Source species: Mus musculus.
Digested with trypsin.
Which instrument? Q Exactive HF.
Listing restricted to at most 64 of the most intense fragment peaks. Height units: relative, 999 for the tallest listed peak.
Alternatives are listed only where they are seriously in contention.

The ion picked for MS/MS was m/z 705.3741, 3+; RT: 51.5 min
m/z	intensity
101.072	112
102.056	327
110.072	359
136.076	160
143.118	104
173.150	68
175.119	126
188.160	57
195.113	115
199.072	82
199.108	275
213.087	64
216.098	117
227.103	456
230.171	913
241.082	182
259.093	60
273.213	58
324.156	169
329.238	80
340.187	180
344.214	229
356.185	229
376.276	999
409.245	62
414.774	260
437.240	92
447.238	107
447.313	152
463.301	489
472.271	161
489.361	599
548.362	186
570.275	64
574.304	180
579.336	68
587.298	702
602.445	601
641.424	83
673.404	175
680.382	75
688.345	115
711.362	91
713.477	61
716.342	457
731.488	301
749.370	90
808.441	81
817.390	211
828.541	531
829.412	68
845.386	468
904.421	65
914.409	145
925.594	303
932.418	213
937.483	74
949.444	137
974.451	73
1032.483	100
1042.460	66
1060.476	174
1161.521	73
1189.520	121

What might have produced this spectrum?
1. (+229.16)-NQDEESQEPPELLK(+229.16) - confident, 99%

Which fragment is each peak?
imm Q = 101.072, imm E = 102.056, internal PP = 195.113, internal EP-CO = 199.108, internal SQ = 216.098, internal EP = 227.103, intact tag = 230.171, internal EE-H2O = 241.082, internal EE = 259.093, internal EPP = 324.156, internal PEL = 340.187, b1 = 344.214, y1 = 376.276, y5++ = 414.774, internal PPEL = 437.240, y6++ = 463.301, b2 = 472.271, y2 = 489.361, b3-NH3 = 570.275, b3 = 587.298, y3 = 602.445, a4 = 688.345, y4-H2O = 713.477, b4 = 716.342, y4 = 731.488, a5 = 817.390, y5 = 828.541, b5 = 845.386, a6 = 904.421, b6-H2O = 914.409, y6 = 925.594, b6 = 932.418, a7 = 1032.483, b7-H2O = 1042.460, b7 = 1060.476, a8 = 1161.521, b8 = 1189.520
Probable second peptide in the scan: (+229.16)-TFTTQETITNAETAK(+229.16), charge 3, m/z 705.39; its peaks: y2 = 447.313, y3 = 548.362, b3 = 579.336, b4 = 680.382, b5 = 808.441, b6 = 937.483